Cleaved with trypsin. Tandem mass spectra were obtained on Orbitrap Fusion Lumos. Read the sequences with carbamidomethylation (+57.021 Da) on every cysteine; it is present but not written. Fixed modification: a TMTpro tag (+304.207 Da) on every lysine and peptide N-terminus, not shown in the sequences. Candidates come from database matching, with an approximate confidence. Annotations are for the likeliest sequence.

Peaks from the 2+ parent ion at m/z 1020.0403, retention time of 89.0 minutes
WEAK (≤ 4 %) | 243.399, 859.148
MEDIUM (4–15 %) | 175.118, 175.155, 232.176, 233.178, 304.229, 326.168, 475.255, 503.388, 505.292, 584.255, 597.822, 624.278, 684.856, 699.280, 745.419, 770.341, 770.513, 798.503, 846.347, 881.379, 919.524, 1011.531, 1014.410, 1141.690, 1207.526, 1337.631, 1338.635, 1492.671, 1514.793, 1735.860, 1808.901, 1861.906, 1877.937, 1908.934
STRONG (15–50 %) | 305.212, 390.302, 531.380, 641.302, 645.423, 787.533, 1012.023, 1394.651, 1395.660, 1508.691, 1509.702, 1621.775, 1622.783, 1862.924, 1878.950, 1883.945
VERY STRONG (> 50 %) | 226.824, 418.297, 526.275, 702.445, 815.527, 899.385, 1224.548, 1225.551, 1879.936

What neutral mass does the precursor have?
The neutral mass is 2038.066 Da, from (m/z − 1.00728) × 2.

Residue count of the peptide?
Its length is 15 residues.

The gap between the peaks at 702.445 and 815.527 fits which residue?
It works out to 113.082, which fits leucine or isoleucine (L/I) (residue mass 113.084).

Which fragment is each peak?
y1 175.118
y4 526.275
y5 641.302
y6 770.341
y7 899.385
y8 1014.410
y10 1224.548
y11 1337.631
y12 1394.651
y13 1508.691
y14 1621.775
b1 418.297
b2 531.380
b3 645.423
b4 702.445
b5 815.527
y5-NH3 624.278
y7-H2O 881.379
y10-NH3 1207.526
b5-NH3 798.503
a1 390.302
a2 503.388
a5 787.533
prec-NH3++ 1011.531
internal PID 326.168
internal PIDEE 584.255
internal PIDEED 699.280
tag ion 305.212
y10 isotope 1225.551
y11 isotope 1338.635
y12 isotope 1395.660
y13 isotope 1509.702

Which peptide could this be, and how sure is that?
1. LLNGIPIDEEDFFGR [99%]

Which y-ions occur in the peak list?
y1, y4, y5, y6, y7, y8, y10, y11, y12, y13 and y14.

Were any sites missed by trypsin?
Zero.

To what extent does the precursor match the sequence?
We calculate m/z 1020.0421, so the error is -1.7 ppm.

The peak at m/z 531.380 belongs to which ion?
Identity of m/z 531.380: b2 - the first 2 residues (LL), charge 1+.